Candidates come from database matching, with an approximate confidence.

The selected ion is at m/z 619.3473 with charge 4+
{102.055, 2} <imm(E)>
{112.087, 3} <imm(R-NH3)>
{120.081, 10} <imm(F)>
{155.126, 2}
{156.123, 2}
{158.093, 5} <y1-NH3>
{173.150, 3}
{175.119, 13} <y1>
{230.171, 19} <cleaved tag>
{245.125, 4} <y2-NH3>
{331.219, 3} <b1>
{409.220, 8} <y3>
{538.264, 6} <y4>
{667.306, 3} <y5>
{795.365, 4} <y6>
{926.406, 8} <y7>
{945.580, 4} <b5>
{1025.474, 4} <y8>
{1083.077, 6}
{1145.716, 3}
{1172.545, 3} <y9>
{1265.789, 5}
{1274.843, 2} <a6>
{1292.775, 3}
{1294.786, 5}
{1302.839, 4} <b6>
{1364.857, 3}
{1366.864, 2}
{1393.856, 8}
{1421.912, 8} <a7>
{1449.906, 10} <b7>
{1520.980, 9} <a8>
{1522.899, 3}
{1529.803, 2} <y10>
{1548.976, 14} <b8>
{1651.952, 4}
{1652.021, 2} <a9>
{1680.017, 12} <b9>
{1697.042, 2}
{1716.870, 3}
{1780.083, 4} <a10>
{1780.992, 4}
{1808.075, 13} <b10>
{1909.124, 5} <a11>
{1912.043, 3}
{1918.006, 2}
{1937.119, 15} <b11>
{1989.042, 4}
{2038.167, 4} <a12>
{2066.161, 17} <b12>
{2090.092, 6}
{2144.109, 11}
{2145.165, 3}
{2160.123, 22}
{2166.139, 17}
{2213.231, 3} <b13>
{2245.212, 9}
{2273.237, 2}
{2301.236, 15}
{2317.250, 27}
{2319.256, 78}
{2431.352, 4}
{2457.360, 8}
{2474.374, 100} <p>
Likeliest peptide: (+229.16)-TAK(+229.16)GEK(+229.16)FVMQEEFSR
Confidence: 99%
Mods: a TMT 6/10/11-plex tag on the N-terminus, a TMT 6/10/11-plex tag on K3 and a TMT 6/10/11-plex tag on K6
Chemical formula: C102[13C]12H183N24[15N]3O31S
Mass error: -0.3 ppm
Intensity explained: 55%
Bonds covered: 11 of 14
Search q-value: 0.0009
Observed mass: 2473.360 Da

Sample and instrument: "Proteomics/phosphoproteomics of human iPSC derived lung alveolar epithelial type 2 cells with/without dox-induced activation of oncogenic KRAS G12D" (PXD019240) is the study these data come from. Sampled organism(s): Homo sapiens. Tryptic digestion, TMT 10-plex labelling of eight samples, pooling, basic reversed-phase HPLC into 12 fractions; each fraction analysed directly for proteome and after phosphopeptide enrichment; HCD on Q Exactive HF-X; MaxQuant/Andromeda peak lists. Conditions of this sample: strain: iPSC line with NKX2-1 GFP and SFTPC tdTomato reporters; material: iPSC-derived alveolar epithelial type 2 cells; genotype: doxycycline-inducible KRAS G12D in AAVS1; extract: whole proteome; tmt mix: doxycycline vs vehicle. Cleaved with trypsin. What were the spectra measured on? Q Exactive HF-X. Peaks come from MaxQuant's processed lists, in which most multiply charged fragments are given as 1+.